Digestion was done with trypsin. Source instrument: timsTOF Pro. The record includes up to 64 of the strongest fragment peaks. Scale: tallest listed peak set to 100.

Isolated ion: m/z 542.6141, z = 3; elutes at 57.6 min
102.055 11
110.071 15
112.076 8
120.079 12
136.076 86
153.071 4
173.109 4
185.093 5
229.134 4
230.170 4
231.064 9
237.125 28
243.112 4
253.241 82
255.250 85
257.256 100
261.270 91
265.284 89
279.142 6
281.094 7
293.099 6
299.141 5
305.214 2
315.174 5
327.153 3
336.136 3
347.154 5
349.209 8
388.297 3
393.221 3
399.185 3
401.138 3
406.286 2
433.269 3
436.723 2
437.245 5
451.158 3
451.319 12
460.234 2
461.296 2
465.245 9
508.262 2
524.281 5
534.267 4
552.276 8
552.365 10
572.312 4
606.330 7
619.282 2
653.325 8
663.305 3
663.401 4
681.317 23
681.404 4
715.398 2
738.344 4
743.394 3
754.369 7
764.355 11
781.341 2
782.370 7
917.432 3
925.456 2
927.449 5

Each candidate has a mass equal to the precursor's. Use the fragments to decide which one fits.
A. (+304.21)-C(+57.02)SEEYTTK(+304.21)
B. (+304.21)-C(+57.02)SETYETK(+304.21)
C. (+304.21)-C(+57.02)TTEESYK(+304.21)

B, (+304.21)-C(+57.02)SETYETK(+304.21). Matching b and y ions: 5 for A, 7 for B and 2 for C.

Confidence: 0.99
Fragment assignments:
  451.319 y1
  552.365 y2
  681.404 y3
  465.245 b1
  552.276 b2
  681.317 b3
  782.370 b4
  663.401 y3-H2O
  534.267 b2-H2O
  663.305 b3-H2O
  764.355 b4-H2O
  437.245 a1
  524.281 a2
  653.325 a3
  754.369 a4
  102.055 immonium E
  136.076 immonium Y
  305.214 tag ion